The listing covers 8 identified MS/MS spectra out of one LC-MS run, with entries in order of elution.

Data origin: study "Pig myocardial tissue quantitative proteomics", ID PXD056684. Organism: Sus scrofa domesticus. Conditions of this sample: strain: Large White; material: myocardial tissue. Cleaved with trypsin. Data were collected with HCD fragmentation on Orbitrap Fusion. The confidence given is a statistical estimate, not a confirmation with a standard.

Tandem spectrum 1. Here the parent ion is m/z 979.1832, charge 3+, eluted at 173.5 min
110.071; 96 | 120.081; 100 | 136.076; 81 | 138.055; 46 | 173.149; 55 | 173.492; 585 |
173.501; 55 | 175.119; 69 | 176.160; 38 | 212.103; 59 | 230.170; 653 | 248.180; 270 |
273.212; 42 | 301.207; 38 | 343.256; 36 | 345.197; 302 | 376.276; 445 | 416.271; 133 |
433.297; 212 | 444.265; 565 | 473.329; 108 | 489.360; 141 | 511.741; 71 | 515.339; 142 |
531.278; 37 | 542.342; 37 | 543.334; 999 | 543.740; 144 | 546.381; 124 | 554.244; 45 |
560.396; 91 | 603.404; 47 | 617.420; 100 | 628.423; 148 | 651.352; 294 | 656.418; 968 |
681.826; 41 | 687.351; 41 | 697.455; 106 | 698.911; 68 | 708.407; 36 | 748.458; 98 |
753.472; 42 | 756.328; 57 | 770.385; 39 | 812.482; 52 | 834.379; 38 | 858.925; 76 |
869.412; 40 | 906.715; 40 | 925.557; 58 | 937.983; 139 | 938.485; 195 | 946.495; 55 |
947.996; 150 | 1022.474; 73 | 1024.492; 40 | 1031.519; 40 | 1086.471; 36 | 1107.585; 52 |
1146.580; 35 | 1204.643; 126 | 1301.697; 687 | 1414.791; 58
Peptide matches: {"[TMT6plex]-DVENM[Oxidation]HDPVSGLPNLFLDHALK[TMT6plex]": "99%"}
Elemental formula: C125[13C]8H209N31[15N]2O39S; Precursor error: -1.3 ppm; Backbone bonds with an ion: 11 of 21; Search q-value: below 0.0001; Precursor neutral mass: 2934.528 Da
Peak assignments:
  110.07 immonium H
  120.08 immonium F
  230.17 tag ion
  345.20 b1
  376.28 y1
  416.27 a2
  444.27 b2
  489.36 y2
  543.74 b7²⁺
  560.40 y3
  687.35 b4
  697.46 y4
  698.91 y10²⁺
  770.39 b5-CH4SO
  812.48 y5
  834.38 b5
  1022.47 b7-CH4SO
  1086.47 b7
Probably co-isolated: [TMT6plex]-DVVLPPETEMALGK[TMT6plex], 2+, precursor 979.06. Ions: y2 433.30, b3 543.33, y3 546.38, y4 617.42, b4 656.42, y5 748.46, b5 753.47, y8 1107.59, y9 1204.64, y10 1301.70

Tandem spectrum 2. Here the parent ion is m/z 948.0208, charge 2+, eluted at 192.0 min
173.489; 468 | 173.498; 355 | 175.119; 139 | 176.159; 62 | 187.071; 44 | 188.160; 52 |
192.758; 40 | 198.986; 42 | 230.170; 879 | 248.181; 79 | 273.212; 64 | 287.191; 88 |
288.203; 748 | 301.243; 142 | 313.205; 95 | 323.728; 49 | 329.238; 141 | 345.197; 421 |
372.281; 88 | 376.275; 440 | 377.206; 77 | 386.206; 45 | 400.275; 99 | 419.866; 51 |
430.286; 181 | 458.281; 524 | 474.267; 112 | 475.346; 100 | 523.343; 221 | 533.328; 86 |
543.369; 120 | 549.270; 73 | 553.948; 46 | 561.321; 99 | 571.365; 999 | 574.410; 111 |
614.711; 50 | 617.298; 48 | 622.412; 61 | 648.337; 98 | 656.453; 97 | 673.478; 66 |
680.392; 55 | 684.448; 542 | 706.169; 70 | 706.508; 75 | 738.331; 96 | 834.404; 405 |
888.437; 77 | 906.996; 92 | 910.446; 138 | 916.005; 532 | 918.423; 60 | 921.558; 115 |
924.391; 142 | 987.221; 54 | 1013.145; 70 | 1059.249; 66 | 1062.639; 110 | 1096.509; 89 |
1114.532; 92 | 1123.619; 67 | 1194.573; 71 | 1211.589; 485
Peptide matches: {"[TMT6plex]-DILIPPEGELDADLR": "99%"}
Elemental formula: C81[13C]4H140N19[15N]O28; Precursor error: +1.1 ppm; Backbone bonds with an ion: 9 of 14; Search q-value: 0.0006; Precursor neutral mass: 1894.027 Da
Peak assignments:
  175.12 y1
  187.07 int. EG
  230.17 tag ion
  288.20 y2
  345.20 b1
  386.21 y3-NH3
  430.29 a2
  458.28 b2
  474.27 y4
  543.37 a3
  571.37 b3
  656.45 a4
  684.45 b4
  888.44 y8
  1114.53 y10
  1194.57 y11-NH3
  1211.59 y11

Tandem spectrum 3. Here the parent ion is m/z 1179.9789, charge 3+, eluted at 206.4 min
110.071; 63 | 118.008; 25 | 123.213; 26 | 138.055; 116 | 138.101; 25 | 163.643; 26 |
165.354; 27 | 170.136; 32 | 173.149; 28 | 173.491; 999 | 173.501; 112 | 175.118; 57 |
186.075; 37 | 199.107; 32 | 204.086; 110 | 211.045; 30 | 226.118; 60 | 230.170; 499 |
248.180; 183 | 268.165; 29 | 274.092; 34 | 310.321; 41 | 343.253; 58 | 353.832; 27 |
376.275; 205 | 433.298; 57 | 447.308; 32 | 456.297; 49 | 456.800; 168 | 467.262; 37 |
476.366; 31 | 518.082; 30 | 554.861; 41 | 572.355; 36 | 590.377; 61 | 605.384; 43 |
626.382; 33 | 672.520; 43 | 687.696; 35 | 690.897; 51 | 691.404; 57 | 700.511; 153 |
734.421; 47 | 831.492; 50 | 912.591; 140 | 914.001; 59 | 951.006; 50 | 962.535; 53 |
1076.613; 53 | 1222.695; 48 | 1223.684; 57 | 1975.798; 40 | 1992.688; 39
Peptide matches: {"[TMT6plex]-LK[TMT6plex]PDPVALC[Carbamidomethyl]ADFQEDEQK[TMT6plex]FWGK[TMT6plex]": "90%"}
Elemental formula: C151[13C]16H257N33[15N]4O44S; Precursor error: -0.0 ppm; Backbone bonds with an ion: 8 of 21; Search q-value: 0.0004; Precursor neutral mass: 3536.915 Da
Peak assignments:
  230.17 tag ion
  268.17 int. PVA
  343.25 b1
  376.28 y1
  433.30 y2
  456.80 b4²⁺
  554.86 b6²⁺
  590.38 b7²⁺
  626.38 y6²⁺
  672.52 a2
  700.51 b2
  912.59 b4

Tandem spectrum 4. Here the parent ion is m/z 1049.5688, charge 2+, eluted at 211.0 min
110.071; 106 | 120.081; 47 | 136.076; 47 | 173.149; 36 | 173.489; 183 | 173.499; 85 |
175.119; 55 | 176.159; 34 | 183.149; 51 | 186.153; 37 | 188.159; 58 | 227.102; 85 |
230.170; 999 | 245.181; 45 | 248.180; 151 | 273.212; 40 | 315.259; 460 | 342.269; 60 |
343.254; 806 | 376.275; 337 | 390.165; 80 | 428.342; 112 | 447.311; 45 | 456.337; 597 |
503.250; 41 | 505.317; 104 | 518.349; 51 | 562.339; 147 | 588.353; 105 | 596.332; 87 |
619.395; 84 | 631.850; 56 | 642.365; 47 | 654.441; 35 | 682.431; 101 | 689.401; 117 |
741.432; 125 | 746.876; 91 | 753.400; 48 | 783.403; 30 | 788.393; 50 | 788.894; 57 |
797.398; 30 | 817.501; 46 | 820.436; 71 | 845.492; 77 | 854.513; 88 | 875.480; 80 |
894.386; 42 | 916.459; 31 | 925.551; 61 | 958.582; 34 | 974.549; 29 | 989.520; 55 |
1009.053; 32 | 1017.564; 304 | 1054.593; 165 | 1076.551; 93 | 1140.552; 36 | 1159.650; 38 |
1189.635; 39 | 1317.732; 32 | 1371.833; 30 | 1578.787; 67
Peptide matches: {"[TMT6plex]-ILPEYLSNWTM[Oxidation]EK[TMT6plex]": "99%"}
Elemental formula: C91[13C]8H154N18[15N]2O27S; Precursor error: +0.4 ppm; Backbone bonds with an ion: 9 of 12; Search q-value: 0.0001; Precursor neutral mass: 2097.123 Da
Peak assignments:
  136.08 immonium Y
  230.17 tag ion
  315.26 a1
  343.25 b1
  376.28 y1
  390.17 int. PEY
  428.34 a2
  456.34 b2
  503.25 int. LPEY
  505.32 y2
  588.35 y3-CH4SO
  654.44 a4
  682.43 b4
  689.40 y4-CH4SO
  753.40 y4
  817.50 a5
  845.49 b5
  875.48 y5-CH4SO
  958.58 b6
  989.52 y6-CH4SO
  1017.56 p-CH4SO²⁺
  1076.55 y7-CH4SO
  1140.55 y7
  1159.65 b8
  1189.64 y8-CH4SO
  1578.79 y11-CH4SO

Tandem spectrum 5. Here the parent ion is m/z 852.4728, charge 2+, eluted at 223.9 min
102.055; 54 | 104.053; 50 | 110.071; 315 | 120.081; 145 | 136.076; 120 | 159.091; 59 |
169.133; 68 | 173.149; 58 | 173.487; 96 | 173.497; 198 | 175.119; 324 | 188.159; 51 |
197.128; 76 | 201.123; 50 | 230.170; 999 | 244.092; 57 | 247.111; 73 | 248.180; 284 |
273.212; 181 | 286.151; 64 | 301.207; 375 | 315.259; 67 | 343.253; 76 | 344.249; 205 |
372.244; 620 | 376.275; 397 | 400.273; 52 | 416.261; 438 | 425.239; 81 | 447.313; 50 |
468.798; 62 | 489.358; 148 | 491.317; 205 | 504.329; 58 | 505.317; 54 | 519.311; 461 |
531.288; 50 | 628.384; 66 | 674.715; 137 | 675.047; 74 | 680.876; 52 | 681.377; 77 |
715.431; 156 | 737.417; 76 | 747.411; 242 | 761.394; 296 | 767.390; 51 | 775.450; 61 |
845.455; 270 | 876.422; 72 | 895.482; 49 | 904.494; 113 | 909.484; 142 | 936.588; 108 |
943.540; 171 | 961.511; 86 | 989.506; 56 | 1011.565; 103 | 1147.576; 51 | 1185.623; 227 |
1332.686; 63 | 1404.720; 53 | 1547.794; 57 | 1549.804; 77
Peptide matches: {"[TMT6plex]-AAFPVLDMVDLQR": "99%"}
Elemental formula: C74[13C]4H127N18[15N]O21S; Precursor error: +1.8 ppm; Backbone bonds with an ion: 9 of 12; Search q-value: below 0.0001; Precursor neutral mass: 1702.931 Da
Peak assignments:
  104.05 immonium M
  120.08 immonium F
  169.13 int. PV-CO
  175.12 y1
  197.13 int. PV
  230.17 tag ion
  273.21 a1
  286.15 y2-NH3
  301.21 b1
  344.25 a2
  372.24 b2
  416.26 y3
  425.24 int. PVLD
  491.32 a3
  519.31 b3
  531.29 y4
  715.43 b5
  761.39 y6
  876.42 y7
  943.54 b7
  989.51 y8
  1185.62 y10
  1332.69 y11

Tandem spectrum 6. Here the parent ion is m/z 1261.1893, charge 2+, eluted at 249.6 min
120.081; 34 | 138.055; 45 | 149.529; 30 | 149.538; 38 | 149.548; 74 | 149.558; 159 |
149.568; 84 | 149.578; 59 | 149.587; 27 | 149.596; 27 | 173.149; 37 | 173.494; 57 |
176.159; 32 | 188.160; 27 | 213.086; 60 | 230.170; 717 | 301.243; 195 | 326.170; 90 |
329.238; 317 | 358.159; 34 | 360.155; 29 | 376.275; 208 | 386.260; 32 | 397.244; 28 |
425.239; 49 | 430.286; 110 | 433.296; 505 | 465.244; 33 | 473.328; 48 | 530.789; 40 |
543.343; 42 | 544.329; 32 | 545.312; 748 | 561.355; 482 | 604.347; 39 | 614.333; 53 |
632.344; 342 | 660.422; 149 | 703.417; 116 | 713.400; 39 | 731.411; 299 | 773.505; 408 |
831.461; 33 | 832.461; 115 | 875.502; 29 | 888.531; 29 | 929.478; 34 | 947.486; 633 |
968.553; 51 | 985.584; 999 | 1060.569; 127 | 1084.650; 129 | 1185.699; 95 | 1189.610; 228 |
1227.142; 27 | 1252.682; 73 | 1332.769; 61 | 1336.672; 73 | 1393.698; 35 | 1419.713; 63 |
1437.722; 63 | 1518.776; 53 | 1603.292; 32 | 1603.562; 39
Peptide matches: {"[TMT6plex]-VTDSVTDLEFTVPDLVQGK[TMT6plex]": "99%"}
Elemental formula: C107[13C]8H187N23[15N]2O37; Precursor error: -3.5 ppm; Backbone bonds with an ion: 18 of 18; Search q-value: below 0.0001; Precursor neutral mass: 2520.364 Da
Peak assignments:
  120.08 immonium F
  213.09 int. PD
  230.17 tag ion
  301.24 a1
  326.17 int. PDL
  329.24 b1
  358.16 int. DLE
  376.28 y1
  425.24 int. VPDL
  430.29 b2
  433.30 y2
  543.34 y3-H2O
  544.33 y3-NH3
  545.31 b3
  561.36 y3
  604.35 a4
  614.33 b4-H2O
  632.34 b4
  660.42 y4
  703.42 a5
  713.40 b5-H2O
  731.41 b5
  773.51 y5
  832.46 b6
  888.53 y6
  929.48 b7-H2O
  947.49 b7
  968.55 y7-NH3
  985.58 y7
  1060.57 b8
  1084.65 y8
  1185.70 y9
  1189.61 b9
  1252.68 p-NH3²⁺
  1332.77 y10
  1336.67 b10
  1419.71 b11-H2O
  1437.72 b11
  1518.78 b12-H2O

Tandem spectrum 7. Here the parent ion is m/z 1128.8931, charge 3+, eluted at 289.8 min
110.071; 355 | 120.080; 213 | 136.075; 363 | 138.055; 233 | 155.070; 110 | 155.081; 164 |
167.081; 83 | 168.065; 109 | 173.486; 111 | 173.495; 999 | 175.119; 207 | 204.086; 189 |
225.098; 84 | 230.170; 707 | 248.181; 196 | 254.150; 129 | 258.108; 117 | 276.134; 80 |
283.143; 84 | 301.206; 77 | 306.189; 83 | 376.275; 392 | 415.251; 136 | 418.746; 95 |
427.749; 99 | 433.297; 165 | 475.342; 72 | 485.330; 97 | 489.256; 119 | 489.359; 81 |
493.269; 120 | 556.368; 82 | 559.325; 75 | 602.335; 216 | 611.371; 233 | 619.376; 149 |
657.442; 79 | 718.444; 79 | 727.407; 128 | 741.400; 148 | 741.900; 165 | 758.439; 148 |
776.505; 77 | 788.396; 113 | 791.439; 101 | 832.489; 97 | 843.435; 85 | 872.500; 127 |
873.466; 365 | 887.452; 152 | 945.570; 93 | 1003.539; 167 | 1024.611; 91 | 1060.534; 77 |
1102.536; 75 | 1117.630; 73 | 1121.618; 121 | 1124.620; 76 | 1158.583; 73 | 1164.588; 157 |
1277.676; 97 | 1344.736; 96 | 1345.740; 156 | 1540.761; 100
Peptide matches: {"[TMT6plex]-ANPVFDYQLYFQEPGVAEAELEQNLDR": "90%"}
Elemental formula: C150[13C]4H227N36[15N]O49; Precursor error: +1.8 ppm; Backbone bonds with an ion: 10 of 26; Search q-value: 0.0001; Precursor neutral mass: 3383.657 Da
Peak assignments:
  120.08 immonium F
  136.08 immonium Y
  175.12 y1
  230.17 tag ion
  254.15 int. PGV
  301.21 b1
  415.25 b2
  611.37 b4
  758.44 b5
  873.47 b6
  887.45 y7
  1102.54 y19-NH3²⁺
  1164.59 b8
  1277.68 b9
  1540.76 y14

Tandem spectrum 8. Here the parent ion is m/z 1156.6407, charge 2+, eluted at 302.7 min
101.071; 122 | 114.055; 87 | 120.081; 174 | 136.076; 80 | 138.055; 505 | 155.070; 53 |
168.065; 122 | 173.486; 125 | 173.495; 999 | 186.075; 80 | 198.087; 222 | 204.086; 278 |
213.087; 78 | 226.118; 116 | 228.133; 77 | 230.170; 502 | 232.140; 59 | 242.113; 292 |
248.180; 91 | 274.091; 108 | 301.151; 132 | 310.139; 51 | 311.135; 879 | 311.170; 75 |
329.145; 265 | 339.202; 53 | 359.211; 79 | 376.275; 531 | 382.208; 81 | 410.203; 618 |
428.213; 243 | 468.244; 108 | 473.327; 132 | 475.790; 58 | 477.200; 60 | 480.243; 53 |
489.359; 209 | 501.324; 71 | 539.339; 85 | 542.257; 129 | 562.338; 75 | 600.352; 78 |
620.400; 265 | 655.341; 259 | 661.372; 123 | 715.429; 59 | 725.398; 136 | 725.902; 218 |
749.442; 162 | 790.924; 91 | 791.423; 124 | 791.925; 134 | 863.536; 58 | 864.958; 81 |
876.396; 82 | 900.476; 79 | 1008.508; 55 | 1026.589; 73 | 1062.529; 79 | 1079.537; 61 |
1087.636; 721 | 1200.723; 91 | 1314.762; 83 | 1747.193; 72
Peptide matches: {"[Acetyl]-AQSVNITELNLPQLEMLK[TMT6plex]": "99%"}
Elemental formula: C99[13C]4H175N24[15N]O32S; Precursor error: +0.4 ppm; Backbone bonds with an ion: 13 of 17; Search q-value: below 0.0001; Precursor neutral mass: 2311.267 Da
Peak assignments:
  101.07 immonium Q
  114.06 b1
  226.12 int. PQ
  228.13 int. NI
  230.17 tag ion
  242.11 b2
  301.15 a3
  311.14 b3-H2O
  329.15 b3
  339.20 int. LPQ
  376.28 y1
  410.20 b4-H2O
  428.21 b4
  468.24 int. PQLE
  489.36 y2
  542.26 b5
  620.40 y3
  655.34 b6
  749.44 y4
  1087.64 y7
  1200.72 y8
  1314.76 y9